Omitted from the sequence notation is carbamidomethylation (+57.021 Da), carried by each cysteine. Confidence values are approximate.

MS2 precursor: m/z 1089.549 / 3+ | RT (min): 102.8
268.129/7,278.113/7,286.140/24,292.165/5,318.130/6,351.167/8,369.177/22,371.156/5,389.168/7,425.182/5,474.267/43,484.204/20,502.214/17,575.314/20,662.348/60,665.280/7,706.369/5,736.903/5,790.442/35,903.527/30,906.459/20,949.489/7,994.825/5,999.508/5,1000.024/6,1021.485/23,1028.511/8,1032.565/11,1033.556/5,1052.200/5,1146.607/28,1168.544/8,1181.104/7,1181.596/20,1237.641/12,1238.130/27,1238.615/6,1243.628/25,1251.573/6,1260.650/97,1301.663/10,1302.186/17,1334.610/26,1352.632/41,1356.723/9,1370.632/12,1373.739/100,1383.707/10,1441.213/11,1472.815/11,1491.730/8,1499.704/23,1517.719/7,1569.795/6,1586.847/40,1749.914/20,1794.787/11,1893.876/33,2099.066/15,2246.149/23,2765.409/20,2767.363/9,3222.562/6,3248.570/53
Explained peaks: 474.267 y4+; 575.314 y5+ +T; 662.348 y6+ +S; 790.442 y7+ +K; 903.527 y8+ +L; 1032.565 y9+ +E; 1146.607 y10+ +N; 1260.650 y11+ +N; 1373.739 y12+ +I; 1472.815 y13+ +V; 736.903 y13++; 1586.847 y14+ +N; 1749.914 y15+ +Y; 999.508 y17++ +TF; 2099.066 y18+ +T; 2246.149 y19+ +F; 1181.104 y20++ +D; 1237.641 y21++ +L; 1301.663 y22++ +K; 2765.409 y23+ +Y; 286.140 b3+ +(ac)-AAT; 502.214 b5+ +TD; 665.280 b6+ +Y; 906.459 b8+ +KL; 1021.485 b9+ +D; 1168.544 b10+ +F; 1370.632 b12+ +TT; 1517.719 b13+ +F; 1893.876 b16+ +YNV; 1243.628 y11-NH3+; 1356.723 y12-NH3+; 268.129 b3-H2O+; 369.177 b4-H2O+; 484.204 b5-H2O+; 1251.573 b11-H2O+; 1352.632 b12-H2O+; 1499.704 b13-H2O+; 278.113 YN internal; 292.165 YK internal; 318.130 TTD internal; 389.168 ATTD internal; 425.182 FYN internal; 1181.596 y20++ M+1
Putative peptide: (ac)-AATTDYKLDFTTFYNVINNELKSTPTTR
Confidence: almost certain
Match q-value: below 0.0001 | Protein: aldehyde dehydrogenase (NAD(+)) (SMACR_07270, A0A8S8ZUA3) | Position in protein: 2-29

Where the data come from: The sample was obtained from Sordaria macrospora. Sample conditions: strain: R19027 (wild type); genotype: wild type; genome: PRJNA391581; material: mycelium; time: 7 days; medium: BMM liquid medium; method: trypsin digestion, pH 8. The protease here was trypsin.